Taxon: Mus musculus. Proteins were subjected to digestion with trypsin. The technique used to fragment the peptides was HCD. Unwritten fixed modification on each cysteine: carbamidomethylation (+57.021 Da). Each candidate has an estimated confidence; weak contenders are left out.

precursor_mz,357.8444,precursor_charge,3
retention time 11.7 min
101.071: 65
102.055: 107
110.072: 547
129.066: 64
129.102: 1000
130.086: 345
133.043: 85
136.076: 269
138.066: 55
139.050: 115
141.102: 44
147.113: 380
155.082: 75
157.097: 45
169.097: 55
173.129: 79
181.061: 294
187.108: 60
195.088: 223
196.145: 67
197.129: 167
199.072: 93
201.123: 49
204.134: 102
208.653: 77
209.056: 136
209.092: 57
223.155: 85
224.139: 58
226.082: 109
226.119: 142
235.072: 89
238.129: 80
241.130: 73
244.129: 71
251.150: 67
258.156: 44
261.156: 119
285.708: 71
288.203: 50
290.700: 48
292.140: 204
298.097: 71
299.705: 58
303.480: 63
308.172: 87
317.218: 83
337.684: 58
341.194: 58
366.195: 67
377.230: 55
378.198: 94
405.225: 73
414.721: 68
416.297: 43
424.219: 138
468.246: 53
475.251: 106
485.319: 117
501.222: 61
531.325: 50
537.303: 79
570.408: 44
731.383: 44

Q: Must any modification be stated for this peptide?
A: Nope.

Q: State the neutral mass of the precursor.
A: 1070.511 Da; that is (m/z − 1.00728) times 3.

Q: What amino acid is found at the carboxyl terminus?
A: Residue: lysine (K).

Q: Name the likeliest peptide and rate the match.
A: ENPGHIYNK
Estimated probability: 0.99
Competing matches: -

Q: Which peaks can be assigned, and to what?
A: 147.11 (y(1) +K), 261.16 (y(2) +N), 424.22 (y(3) +Y), 537.30 (y(4) +I), 337.68 (y(5)(2+) +H), 731.38 (y(6) +G), 366.20 (y(6)(2+)), 414.72 (y(7)(2+) +P), 129.10 (y(1)-H2O), 130.09 (y(1)-NH3), 244.13 (y(2)-NH3), 226.08 (b(2)-H2O), 102.06 (a(1)), 292.14 (PGH internal), 308.17 (GHI internal), 405.23 (PGHI internal), 110.07 (imm(H)), 136.08 (imm(Y))

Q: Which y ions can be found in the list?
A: y1, y2, y3, y4, y5, y6 and y7.

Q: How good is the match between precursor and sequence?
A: The calculated value is m/z 357.8454, and the resulting error is -2.9 ppm.